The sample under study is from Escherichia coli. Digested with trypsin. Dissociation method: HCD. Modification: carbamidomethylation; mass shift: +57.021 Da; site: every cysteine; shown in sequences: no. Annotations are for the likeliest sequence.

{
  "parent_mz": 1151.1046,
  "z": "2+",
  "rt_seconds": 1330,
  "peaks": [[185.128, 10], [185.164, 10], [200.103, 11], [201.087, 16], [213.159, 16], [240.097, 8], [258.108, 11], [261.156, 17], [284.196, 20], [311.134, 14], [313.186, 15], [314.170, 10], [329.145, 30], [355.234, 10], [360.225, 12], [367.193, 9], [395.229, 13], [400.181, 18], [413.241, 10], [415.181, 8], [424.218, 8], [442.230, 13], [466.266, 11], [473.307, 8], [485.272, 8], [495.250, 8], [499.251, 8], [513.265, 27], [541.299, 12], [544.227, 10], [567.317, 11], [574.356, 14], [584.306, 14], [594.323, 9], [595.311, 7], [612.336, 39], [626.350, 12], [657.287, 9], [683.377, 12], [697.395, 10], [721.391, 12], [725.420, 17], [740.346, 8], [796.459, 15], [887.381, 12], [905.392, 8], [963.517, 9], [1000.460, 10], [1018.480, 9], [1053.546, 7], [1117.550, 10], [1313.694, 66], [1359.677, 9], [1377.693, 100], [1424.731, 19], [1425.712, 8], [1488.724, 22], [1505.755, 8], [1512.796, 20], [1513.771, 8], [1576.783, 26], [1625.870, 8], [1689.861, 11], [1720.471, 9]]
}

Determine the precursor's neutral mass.
2300.195 Da, which is the difference m/z − 1.00728 multiplied by 2.

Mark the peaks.
185.128 (internal LA); 185.164 (a2); 200.103 (internal QA); 201.087 (internal AE); 213.159 (b2); 240.097 (internal EQ-H2O); 258.108 (internal EQ); 261.156 (y2); 284.196 (b3); 311.134 (internal AEQ-H2O); 313.186 (internal QAL); 314.170 (internal LAE); 329.145 (internal AEQ); 360.225 (y3); 395.229 (b4-H2O); 400.181 (internal AEQA); 413.241 (b4); 415.181 (internal PTTD); 442.230 (internal LAEQ); 473.307 (y4); 541.299 (b5); 544.227 (internal PTTDE); 574.356 (y5); 594.323 (b6-H2O); 595.311 (b6-NH3); 612.336 (b6); 721.391 (y6); 725.420 (b7); 796.459 (b8); 963.517 (y8); 1313.694 (y12-CH4SO); 1359.677 (y12-H2O); 1377.693 (y12); 1488.724 (y13-NH3); 1505.755 (y13); 1512.796 (y14-CH4SO); 1576.783 (y14); 1625.870 (y15-CH4SO); 1689.861 (y15)

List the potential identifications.
1. VLAEQALAQPTTDELM[Oxidation]TLVNK | 99%

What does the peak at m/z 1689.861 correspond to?
m/z 1689.861 is due to y15, that is, the last 15 residues (LAQPTTDELMTLVNK), charge 1+.

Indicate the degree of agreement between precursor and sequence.
m/z (calc) = 1151.1040; error = +0.6 ppm.

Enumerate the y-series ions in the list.
y2, y3, y4, y5, y6, y8, y12, y13, y14 and y15.